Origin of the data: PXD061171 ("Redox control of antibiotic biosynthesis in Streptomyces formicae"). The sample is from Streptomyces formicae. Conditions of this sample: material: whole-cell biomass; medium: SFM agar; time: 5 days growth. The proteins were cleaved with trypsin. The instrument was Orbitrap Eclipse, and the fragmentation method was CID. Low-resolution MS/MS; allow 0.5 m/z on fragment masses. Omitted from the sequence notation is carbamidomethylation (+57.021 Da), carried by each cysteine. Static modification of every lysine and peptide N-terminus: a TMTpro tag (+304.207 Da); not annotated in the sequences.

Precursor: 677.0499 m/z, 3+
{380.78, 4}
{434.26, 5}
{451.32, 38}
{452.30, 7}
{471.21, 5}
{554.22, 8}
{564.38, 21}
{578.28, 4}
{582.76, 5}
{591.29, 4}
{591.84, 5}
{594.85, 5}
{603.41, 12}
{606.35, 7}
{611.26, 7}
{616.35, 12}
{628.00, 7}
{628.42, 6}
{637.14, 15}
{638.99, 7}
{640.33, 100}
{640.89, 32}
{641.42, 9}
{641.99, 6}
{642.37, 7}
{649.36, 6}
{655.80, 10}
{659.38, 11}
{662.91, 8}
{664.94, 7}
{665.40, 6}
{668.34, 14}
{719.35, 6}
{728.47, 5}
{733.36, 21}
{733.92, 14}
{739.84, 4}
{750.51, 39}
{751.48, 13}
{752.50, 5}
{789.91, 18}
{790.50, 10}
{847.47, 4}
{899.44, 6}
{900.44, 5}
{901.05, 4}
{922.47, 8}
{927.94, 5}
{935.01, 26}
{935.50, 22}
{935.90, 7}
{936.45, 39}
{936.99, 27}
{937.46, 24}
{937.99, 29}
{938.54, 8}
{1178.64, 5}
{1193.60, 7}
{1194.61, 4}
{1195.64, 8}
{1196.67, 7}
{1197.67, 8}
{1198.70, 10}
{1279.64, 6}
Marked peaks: 380.78 = b4++, 434.26 = y1-NH3+, 451.32 = y1+, 452.30 = y1+ isotope, 554.22 = b7++, 564.38 = y2+, 591.84 = y7++, 603.41 = a3+, 640.33 = b9++, 733.36 = b10++ or y3-NH3+, 750.51 = y3+, 751.48 = y3+ isotope, 789.91 = b11++, 922.47 = y5+, 1279.64 = b9+
Assignment: RGLESPYGDWLK
How sure: 99%
Mods: only the fixed ones; Theoretical neutral mass: 2028.1290 Da; Bonds covered: 6 of 11; Peptide ends: one end was not made by the enzyme; Order not fixed by the main ion series: R1-E4, P6-Y7, G8-D9